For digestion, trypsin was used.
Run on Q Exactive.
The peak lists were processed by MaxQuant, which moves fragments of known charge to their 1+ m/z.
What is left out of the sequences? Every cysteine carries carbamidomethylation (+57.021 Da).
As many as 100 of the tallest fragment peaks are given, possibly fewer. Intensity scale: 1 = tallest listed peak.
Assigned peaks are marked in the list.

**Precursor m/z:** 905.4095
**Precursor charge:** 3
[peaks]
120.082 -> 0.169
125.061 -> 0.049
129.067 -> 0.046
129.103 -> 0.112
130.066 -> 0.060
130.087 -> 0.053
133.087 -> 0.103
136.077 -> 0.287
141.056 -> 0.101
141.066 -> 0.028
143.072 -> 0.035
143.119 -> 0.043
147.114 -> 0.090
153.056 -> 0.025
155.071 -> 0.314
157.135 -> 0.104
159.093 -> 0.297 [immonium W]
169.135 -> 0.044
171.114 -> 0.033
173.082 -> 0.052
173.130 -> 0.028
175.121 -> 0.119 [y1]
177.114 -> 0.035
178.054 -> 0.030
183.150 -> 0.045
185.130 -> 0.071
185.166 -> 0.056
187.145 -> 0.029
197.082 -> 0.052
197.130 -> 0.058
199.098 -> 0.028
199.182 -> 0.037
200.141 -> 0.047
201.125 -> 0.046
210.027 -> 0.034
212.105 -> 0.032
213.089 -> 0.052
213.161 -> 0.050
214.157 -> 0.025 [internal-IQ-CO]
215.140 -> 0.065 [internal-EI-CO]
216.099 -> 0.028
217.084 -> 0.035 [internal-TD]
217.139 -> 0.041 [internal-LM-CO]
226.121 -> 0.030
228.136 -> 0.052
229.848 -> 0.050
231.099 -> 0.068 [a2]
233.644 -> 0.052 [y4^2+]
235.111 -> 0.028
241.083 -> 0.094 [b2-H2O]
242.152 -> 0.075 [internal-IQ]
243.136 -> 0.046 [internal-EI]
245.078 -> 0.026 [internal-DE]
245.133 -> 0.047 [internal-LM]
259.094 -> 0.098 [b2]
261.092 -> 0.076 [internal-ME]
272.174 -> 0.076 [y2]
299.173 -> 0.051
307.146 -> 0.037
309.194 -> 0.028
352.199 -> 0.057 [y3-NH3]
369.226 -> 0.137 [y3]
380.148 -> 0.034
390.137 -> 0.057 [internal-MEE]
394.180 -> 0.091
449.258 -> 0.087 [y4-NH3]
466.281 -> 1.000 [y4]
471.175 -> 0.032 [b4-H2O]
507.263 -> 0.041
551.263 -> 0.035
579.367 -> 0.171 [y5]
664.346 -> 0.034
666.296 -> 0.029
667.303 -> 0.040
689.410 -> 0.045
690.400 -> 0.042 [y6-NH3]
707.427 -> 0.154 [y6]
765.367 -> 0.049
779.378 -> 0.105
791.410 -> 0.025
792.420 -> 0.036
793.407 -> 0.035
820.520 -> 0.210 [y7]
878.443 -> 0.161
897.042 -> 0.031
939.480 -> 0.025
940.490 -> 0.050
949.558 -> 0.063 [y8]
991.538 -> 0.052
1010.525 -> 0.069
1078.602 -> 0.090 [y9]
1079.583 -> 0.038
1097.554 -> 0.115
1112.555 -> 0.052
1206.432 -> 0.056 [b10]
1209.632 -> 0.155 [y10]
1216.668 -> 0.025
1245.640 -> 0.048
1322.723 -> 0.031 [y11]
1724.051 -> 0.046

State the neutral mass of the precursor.
Evaluating 3 × (m/z − 1.00728) gives 2713.207 Da.

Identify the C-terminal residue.
Arginine (R).

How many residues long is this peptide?
It has 22 residues.

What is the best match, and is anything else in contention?
EEETDENETEWLMEEIQLPPPR (0.99)